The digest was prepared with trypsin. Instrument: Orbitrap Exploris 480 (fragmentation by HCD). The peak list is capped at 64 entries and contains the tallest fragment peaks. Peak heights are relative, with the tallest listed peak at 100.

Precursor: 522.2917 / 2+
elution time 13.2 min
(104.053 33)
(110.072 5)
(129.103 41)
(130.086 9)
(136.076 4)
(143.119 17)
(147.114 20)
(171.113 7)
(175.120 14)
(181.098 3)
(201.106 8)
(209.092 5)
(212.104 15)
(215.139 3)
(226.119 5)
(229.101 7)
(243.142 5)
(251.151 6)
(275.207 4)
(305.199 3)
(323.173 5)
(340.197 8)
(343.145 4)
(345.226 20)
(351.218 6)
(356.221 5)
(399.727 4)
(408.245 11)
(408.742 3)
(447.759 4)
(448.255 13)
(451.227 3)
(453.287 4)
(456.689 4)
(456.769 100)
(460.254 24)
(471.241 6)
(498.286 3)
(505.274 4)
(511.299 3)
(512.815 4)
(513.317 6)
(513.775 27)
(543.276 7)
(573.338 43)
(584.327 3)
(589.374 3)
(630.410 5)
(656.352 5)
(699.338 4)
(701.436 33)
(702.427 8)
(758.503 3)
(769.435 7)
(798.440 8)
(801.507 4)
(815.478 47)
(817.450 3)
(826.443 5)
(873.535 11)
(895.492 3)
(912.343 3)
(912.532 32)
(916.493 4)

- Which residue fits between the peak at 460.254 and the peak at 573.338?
  The interval measures 113.084 and matches leucine or isoleucine (L/I), residue mass 113.084.

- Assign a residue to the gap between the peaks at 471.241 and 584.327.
  The gap comes to 113.086. The residue that fits is leucine or isoleucine (L/I), residue mass 113.084.

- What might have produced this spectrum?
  {"MPNKIDAVR": 0.99}

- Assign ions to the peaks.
  104.053: Imm-M | 143.119: internal-AV-CO | 171.113: internal-AV | 175.120: y1 | 201.106: a2 | 212.104: internal-PN | 229.101: b2 | 343.145: b3 | 345.226: y3 | 351.218: y6++ | 399.727: y7-NH3++ | 408.245: y7++ | 447.759: y8-H2O++ | 448.255: y8-NH3++ | 453.287: internal-PNKI | 456.769: y8++ | 460.254: y4 | 471.241: b4 | 513.775: precursor-NH3++ | 573.338: y5 | 584.327: b5 | 701.436: y6 | 815.478: y7 | 912.532: y8

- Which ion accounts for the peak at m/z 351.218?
  Peak at m/z 351.218, assigned y6++: the last 6 residues (KIDAVR), charge 2+.

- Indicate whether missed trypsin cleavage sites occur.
  Cleavage was missed after K4, for a total of 1.